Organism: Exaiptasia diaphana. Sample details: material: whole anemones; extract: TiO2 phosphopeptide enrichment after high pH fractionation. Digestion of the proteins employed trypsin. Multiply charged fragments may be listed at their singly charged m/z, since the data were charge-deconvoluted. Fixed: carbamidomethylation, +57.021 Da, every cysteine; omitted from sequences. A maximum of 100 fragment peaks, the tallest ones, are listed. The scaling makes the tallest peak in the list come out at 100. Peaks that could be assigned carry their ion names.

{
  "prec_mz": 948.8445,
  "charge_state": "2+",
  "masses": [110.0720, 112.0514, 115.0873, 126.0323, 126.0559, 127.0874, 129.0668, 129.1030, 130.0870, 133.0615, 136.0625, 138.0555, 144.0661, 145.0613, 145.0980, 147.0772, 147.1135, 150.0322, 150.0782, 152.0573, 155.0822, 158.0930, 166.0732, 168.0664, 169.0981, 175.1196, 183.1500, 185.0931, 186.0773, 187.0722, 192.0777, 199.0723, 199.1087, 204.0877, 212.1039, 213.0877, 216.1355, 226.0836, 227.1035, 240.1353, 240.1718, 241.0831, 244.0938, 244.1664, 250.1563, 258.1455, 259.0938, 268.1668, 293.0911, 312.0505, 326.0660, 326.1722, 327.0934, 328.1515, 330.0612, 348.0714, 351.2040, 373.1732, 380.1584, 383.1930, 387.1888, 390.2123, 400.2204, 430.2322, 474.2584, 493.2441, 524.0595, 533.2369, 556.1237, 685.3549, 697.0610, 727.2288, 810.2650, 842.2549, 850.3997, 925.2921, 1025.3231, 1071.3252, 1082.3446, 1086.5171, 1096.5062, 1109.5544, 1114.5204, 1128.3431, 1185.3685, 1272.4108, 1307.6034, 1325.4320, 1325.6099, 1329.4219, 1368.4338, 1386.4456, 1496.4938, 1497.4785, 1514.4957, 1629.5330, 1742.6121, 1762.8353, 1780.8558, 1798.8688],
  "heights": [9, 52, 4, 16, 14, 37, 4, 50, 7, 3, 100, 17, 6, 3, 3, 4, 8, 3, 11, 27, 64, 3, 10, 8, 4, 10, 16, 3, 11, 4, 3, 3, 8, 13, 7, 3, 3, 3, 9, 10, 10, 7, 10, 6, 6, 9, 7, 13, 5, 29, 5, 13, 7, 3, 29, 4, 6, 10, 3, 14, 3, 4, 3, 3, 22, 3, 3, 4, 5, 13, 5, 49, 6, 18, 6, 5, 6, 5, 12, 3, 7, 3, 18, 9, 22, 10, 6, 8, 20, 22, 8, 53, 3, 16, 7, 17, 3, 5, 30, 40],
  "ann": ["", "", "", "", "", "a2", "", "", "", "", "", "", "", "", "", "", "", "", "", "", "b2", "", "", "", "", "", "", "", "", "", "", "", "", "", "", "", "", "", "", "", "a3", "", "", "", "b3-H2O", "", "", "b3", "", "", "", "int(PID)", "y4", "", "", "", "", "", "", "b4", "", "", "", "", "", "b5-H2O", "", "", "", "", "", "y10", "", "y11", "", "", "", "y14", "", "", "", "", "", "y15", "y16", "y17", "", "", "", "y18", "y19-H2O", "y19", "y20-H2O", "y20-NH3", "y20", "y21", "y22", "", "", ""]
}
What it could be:
* GPIDQGGSGGGGDDGGGGGDGGGD, carrying a sodium ion in place of a proton (+21.982 Da) at an undetermined site	fairly confident
Protein match: LITAF domain-containing protein (A0A913WYK1); Protein positions: 200-223; Taxon: Exaiptasia diaphana; Neutral mass: 1895.674 Da